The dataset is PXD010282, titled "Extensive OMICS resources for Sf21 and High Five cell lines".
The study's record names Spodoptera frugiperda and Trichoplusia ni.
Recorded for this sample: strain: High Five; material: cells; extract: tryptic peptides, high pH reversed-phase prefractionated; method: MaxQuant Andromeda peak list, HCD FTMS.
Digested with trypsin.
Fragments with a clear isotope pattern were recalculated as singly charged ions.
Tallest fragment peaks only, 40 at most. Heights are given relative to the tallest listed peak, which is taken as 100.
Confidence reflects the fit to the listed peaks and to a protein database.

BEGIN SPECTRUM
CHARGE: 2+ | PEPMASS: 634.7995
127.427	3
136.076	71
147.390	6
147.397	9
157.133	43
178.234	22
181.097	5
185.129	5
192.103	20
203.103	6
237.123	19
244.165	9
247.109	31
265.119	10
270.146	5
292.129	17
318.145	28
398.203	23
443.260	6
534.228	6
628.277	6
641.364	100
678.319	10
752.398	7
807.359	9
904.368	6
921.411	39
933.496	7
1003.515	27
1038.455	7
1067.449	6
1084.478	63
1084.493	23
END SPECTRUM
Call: AIYNEDMERK
Match probability: 90%
Not ruled out: none close
Calculated monoisotopic mass: 1267.5867 Da; Error: -1.8 ppm; Cleavages seen: 4 of 9; Observed mass: 1267.584 Da; Residues whose order the peaks leave open: A1-I2, D6-K10
Peak assignments:
136.076 → imm Y
157.133 → a2
185.129 → b2
534.228 → y8-NH3^2
678.319 → y5
807.359 → y6
904.368 → y7-NH3
921.411 → y7
1067.449 → y8-NH3
1084.478 → y8